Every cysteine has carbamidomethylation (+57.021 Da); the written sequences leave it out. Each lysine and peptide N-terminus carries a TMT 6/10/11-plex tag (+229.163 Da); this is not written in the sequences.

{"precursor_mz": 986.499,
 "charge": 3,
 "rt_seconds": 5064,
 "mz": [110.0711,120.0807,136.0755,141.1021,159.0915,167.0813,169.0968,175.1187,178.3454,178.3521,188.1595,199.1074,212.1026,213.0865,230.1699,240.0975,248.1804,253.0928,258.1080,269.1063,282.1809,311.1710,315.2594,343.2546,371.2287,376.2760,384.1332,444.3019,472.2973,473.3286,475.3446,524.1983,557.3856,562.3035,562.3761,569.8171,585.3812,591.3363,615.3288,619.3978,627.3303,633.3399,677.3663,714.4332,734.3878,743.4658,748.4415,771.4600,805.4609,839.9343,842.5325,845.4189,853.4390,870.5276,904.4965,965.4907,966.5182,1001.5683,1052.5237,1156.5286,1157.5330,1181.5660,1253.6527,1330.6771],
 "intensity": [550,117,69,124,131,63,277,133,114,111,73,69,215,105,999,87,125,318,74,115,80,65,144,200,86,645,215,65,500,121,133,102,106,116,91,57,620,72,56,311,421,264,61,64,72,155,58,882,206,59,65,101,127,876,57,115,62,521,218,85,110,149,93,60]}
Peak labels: y1 +K at 376.2760; y2 +V at 475.3446; y3 +S at 562.3761; y4 +G at 619.3978; y5 +E at 748.4415; y6 +G at 805.4609; y7 +C at 965.4907; y8 +S at 1052.5237; y9 +E at 1181.5660; b1 +I at 343.2546; b2 +E at 472.2973; b3 +I at 585.3812; b4 +W at 771.4600; b5 +V at 870.5276; b6 +M at 1001.5683; b7^2 +H at 569.8171; b8 +D at 1253.6527; b8^2 at 627.3303; a1 at 315.2594; a2 at 444.3019; a3 at 557.3856; a4 at 743.4658; a5 at 842.5325; internal PN at 212.1026; internal HD at 253.0928; internal MH at 269.1063; internal PNV at 311.1710; internal MHD at 384.1332; imm(H) at 110.0711; imm(W) at 159.0915; whole tag at 230.1699
Proposed peptides: {"IEIWVMHDVGGPNVESCGEGSVK": "near certain, 99%"}
Modifications: only the fixed ones; Formula: C123[13C]8H207N31[15N]2O40S2; Share of listed intensity explained: 74%; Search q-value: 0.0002; From protein: ADP-ribosyl cyclase/cyclic ADP-ribose hydrolase 2 (Bst1, Q64277); Order not shown by the fragments: V9-V14

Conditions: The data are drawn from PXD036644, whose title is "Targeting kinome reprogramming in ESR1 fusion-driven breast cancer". Species listed for the study: Homo sapiens and Mus musculus. Sample conditions: material: patient-derived xenograft tumor; clinical group: ER-positive breast cancer; fraction: 05. Proteins were cut into peptides with trypsin. Instrument: LTQ Orbitrap (fragmentation by HCD).